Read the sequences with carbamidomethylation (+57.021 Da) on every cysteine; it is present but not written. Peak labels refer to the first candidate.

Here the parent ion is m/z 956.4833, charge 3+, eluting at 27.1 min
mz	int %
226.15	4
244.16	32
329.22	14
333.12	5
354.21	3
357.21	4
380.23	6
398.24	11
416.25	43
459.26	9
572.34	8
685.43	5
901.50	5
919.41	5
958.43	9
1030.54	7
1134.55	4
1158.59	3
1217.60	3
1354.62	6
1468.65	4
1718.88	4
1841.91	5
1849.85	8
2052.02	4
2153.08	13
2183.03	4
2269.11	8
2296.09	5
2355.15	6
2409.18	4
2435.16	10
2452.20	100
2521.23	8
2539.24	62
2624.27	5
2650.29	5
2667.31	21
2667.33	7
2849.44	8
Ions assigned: 244.16 = y2 +PK; 459.26 = y4 +SQ; 572.34 = y5 +L; 685.43 = y6 +I; 901.50 = y8 +SE; 1030.54 = y9 +E; 1158.59 = y10 +Q; 1841.91 = y16; 2052.02 = y18 +LD[-18.0106]; 2153.08 = y19 +T; 1134.55 = y20²⁺ +D; 2355.15 = y21 +S; 2452.20 = y22 +P; 2539.24 = y23 +S; 2667.33 = y24 +K; 329.22 = b3 +SLK; 416.25 = b4 +S; 2183.03 = b20; 2296.09 = b21 +I; 2409.18 = b22 +L; 2624.27 = b24 +SQ; 226.15 = y2-H2O; 354.21 = y3-H2O; 2435.16 = y22-NH3; 1217.60 = y22-H2O²⁺; 2521.23 = y23-H2O; 2650.29 = y24-NH3; 398.24 = b4-H2O
Best candidate: SLKSPSDTLD[-18.0106]GRNENLQESEILSQPK
Probability correct: 65%
Lower-ranked matches: SLKSPSD[-18.0106]TLDGRNENLQESEILSQPK, probability 10%; SLKSPSDT[-18.0106]LDGRNENLQESEILSQPK, probability 10%

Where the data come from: The origin of the sample is Homo sapiens. The proteins had been digested by trypsin. Peptides were fragmented with HCD and the spectra were recorded on Q Exactive.